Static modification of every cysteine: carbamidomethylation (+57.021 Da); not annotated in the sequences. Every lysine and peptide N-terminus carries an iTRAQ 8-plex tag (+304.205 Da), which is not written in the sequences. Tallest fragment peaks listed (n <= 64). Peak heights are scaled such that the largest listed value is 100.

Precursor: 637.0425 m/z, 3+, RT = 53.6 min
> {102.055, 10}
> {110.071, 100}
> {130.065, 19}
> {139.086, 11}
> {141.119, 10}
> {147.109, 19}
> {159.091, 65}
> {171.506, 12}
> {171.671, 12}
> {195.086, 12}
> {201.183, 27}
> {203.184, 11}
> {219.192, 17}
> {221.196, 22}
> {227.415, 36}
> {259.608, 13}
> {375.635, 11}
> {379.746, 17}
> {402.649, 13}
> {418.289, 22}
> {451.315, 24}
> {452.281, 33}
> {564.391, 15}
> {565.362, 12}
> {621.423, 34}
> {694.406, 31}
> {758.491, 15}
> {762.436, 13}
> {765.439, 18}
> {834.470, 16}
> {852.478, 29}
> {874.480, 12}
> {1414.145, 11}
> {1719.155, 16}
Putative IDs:
* FLEASWLHGLK (99%)
Modified residues: only the fixed ones
Theoretical neutral mass: 1908.1083 Da
Bonds covered: 8 of 10
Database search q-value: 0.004
Observed mass: 1908.106 Da
Residues the ladder does not order: W6-L7, G9-L10
Peak labels: 102.06 = imm E; 110.07 = imm H; 159.09 = imm W; 195.09 = int HG; 379.75 = y4²⁺; 451.32 = y1; 452.28 = b1; 565.36 = b2; 621.42 = y3; 694.41 = b3; 758.49 = y4; 765.44 = b4; 834.47 = b5-H2O; 852.48 = b5

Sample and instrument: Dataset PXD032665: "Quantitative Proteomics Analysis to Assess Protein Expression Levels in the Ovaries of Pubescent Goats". The sample was sourced from Capra hircus. Sample conditions: strain: Anhui white goat; material: ovary; itraq mix: prepubertal and pubertal ovaries. Proteins were digested with trypsin. Data acquired on Q Exactive HF.